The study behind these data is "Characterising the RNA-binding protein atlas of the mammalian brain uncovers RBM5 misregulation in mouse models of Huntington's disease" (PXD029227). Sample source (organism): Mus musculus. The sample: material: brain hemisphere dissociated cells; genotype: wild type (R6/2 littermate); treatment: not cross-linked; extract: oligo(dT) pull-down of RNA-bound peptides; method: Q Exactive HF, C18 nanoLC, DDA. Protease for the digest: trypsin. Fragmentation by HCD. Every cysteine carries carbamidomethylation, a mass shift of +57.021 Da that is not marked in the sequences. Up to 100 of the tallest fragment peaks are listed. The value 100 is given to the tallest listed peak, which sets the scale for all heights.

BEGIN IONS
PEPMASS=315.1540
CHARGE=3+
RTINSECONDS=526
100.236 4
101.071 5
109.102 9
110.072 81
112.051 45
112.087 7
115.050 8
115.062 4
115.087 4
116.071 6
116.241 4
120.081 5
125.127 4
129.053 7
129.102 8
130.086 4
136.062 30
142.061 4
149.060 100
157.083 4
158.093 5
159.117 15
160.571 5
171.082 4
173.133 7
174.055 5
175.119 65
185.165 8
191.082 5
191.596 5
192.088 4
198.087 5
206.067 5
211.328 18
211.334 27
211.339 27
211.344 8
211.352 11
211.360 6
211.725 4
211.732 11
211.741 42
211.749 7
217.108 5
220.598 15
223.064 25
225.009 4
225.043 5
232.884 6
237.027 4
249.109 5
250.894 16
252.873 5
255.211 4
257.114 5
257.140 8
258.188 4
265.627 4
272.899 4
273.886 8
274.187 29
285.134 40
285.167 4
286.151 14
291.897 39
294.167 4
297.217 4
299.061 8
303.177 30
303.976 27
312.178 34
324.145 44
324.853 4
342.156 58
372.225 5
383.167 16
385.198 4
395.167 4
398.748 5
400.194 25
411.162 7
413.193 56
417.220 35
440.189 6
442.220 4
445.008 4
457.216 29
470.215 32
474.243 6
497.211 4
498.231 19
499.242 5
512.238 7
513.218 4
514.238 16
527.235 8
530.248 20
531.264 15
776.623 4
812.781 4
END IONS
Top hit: HFGAGGNQR, 0.99
Mass error: -1.9 ppm
Explained intensity: 41%
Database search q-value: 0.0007
Matched peaks: y1 = 175.12 | y2 = 303.18 | y3 = 417.22 | y4 = 474.24 | y5 = 531.26 | b2 = 285.13 | b3 = 342.16 | b4 = 413.19 | b5 = 470.22 | b6 = 527.24 | y1-NH3 = 158.09 | y2-H2O = 285.17 | y2-NH3 = 286.15 | y3-NH3 = 400.19 | y4-NH3 = 457.22 | y5-NH3 = 514.24 | b3-H2O = 324.15 | a2 = 257.14 | a4 = 385.20 | a5 = 442.22 | a6 = 499.24 | Q immonium = 101.07 | H immonium = 110.07 | R-NH3 immonium = 112.09 | F immonium = 120.08